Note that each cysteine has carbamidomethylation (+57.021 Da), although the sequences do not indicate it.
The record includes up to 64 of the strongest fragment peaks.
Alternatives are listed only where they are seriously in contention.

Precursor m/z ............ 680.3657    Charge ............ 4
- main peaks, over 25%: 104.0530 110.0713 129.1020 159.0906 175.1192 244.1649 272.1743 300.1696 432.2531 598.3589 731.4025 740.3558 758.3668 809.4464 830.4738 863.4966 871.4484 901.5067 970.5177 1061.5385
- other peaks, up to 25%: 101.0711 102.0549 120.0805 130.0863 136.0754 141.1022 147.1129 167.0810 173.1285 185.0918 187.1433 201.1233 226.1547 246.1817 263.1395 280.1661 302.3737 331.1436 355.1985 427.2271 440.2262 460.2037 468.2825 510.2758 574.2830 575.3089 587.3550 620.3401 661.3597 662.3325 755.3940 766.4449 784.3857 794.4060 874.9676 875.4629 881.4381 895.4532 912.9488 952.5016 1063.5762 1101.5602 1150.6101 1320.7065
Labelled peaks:
147.1129  y1 +K
244.1649  y2 +P
598.3589  y5 +PKE
766.4449  y7 +PA
863.4966  y8 +P
432.2531  y8 2+
1063.5762  y10 +AE
355.1985  y10 3+
1150.6101  y11 +S
1320.7065  y13 +GL
809.4464  y16 2+ +PSI
874.9676  y17 2+ +M
574.2830  b5
758.3668  b7 +PS
871.4484  b8 +I
970.5177  b9 +V
1101.5602  b10 +M
129.1020  y1-H2O
130.0863  y1-NH3
226.1547  y2-H2O
120.0805  b2-H2O 2+
427.2271  b4-H2O
740.3558  b7-H2O
952.5016  b9-H2O
167.0810  internal PS-H2O
173.1285  internal SI-CO
185.0918  internal PS
201.1233  internal SI
468.2825  internal PSIGL
620.3401  internal PPAPKE
101.0711  imm. Q
102.0549  imm. E
104.0530  imm. M
875.4629  y17 2+ M+1
Assignment: KQSTEPSIVMPSIGLSAEPPAPKEPK, firm, 99%
PTMs: none
Chemical formula: C120H200N30O39S
Mass error: +1.0 ppm
Explained intensity: 59%
Cleavages seen: 13 of 25
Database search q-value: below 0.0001
Protein's organism: Mus musculus

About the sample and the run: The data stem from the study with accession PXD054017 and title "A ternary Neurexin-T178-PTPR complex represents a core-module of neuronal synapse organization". The study's record names Mus musculus and Rattus norvegicus. Peptides were generated by digestion with trypsin. Precursor fragmentation: HCD.